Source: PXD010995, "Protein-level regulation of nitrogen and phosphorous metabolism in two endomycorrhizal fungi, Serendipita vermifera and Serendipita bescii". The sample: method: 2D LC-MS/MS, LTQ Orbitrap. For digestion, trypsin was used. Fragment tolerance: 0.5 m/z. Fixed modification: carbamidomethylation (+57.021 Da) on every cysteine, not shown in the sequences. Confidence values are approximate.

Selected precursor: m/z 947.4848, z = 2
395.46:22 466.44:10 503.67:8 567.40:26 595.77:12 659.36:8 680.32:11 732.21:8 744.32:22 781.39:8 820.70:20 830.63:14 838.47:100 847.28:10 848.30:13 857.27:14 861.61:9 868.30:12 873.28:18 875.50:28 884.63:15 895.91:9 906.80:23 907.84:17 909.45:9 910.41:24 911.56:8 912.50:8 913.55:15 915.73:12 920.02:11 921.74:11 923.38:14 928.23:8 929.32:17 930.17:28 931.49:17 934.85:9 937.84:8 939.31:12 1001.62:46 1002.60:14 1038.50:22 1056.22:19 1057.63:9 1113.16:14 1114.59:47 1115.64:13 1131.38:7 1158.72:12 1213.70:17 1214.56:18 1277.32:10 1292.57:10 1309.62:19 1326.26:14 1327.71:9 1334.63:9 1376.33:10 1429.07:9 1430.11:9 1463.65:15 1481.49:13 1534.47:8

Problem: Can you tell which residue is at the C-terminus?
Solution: Lysine (K)

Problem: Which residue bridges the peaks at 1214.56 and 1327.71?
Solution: The step is 113.15; leucine or isoleucine (L/I) has residue mass 113.08 and matches it.

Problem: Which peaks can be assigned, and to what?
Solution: 395.46 y3 +TM[+15.9949]K, 466.44 y4 +A, 567.40 y5 +T, 680.32 y6 +I, 781.39 y7 +T, 838.47 y8 +G, 1001.62 y9 +Y, 1114.59 y10 +L, 1213.70 y11 +V, 1214.56 b11, 1327.71 b12 +I, 875.50 b8-H2O, 1038.50 b9-H2O, 1309.62 b12-H2O, 1002.60 y9 isotope, 1115.64 y10 isotope

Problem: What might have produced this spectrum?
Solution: LSTTDYVLYGTITATM[+15.9949]K (99%)

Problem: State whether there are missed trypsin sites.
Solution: None were missed.